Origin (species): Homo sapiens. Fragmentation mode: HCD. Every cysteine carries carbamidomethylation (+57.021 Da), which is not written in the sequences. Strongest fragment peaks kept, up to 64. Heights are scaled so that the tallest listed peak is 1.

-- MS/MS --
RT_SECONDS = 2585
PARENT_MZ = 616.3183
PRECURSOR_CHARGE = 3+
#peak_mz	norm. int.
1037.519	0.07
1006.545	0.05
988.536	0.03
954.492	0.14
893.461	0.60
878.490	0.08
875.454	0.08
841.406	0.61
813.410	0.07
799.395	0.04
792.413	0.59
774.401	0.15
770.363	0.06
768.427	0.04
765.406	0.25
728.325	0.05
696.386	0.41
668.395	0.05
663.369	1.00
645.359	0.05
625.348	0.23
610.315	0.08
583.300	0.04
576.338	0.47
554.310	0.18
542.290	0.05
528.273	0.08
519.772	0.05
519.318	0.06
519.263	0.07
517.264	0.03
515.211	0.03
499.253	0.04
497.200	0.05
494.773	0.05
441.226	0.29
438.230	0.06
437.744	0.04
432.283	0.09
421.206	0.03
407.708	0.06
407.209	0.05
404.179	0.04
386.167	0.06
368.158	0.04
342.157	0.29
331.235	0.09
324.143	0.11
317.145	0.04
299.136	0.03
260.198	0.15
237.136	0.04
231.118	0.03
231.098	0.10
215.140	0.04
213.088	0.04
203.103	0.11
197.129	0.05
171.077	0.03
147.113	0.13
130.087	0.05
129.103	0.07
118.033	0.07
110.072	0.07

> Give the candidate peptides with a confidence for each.
(+42.01)-FHVIAACLTESGSTALK
Conf.: confident

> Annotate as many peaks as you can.
y7	663.369
b7	841.406
y9	893.461
y8	792.413
y6	576.338
y8-H2O	774.401
y2	260.198
b8	954.492
y1	147.113
int. TE-CO	203.103
int. TE	231.098
y3	331.235
y4	432.283
y9-H2O	875.454
parent-H2O^3	610.315
b9^2	528.273
b9-H2O	1037.519
a7	813.410
imm. H	110.072
b9-H2O^2	519.263
y1-H2O	129.103
y5	519.318
y9-H2O^2	438.230
y1-NH3	130.087
y10	1006.545
int. LT-H2O	197.129
y7-H2O	645.359
y10-H2O^2	494.773
int. GSTA	317.145
int. HV	237.136
int. LT	215.140
int. TE-H2O	213.088
y10-H2O	988.536
b7^2	421.206

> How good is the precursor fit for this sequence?
Compared with the calculated m/z (616.3171), the error amounts to +1.9 ppm.